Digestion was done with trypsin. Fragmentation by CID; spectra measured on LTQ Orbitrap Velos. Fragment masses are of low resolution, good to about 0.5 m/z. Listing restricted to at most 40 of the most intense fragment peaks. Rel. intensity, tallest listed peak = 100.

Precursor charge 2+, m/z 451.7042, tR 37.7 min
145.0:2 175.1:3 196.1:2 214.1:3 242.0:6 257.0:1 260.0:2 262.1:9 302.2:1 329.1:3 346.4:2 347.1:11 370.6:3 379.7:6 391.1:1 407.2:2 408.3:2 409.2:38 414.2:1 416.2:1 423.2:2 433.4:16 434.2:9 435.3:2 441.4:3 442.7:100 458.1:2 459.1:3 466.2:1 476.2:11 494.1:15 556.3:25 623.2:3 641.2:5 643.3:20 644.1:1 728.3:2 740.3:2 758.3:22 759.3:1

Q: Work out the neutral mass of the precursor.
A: 901.394 Da, found by subtracting 1.00728 from the m/z and multiplying the difference by 2.

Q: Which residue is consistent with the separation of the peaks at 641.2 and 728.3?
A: Observed difference: 87.1. Matching residue: serine (S). Residue mass: 87.0.

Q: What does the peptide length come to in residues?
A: Length: 8 residues.

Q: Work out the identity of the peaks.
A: 175.1 (y1 +R); 262.1 (y2 +S); 409.2 (y3 +F); 556.3 (y4 +F); 643.3 (y5 +S); 758.3 (y6 +D); 379.7 (y6++); 423.2 (y7++ +S); 145.0 (b2 +GS); 260.0 (b3 +D); 347.1 (b4 +S); 494.1 (b5 +F); 641.2 (b6 +F); 728.3 (b7 +S); 740.3 (y6-H2O); 370.6 (y6-H2O++); 242.0 (b3-H2O); 329.1 (b4-H2O); 476.2 (b5-H2O); 623.2 (b6-H2O); 442.7 (parent-H2O++); 644.1 (y5 M+1); 759.3 (y6 M+1)

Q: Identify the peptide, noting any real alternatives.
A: GSDSFFSR 99%

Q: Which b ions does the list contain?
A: b2, b3, b4, b5, b6 and b7.

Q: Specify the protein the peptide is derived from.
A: ABC transporter ATP-binding protein (FQA18_08120, A0A558GBL3), residues 32 to 39.

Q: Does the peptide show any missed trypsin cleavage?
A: Missed sites: 0.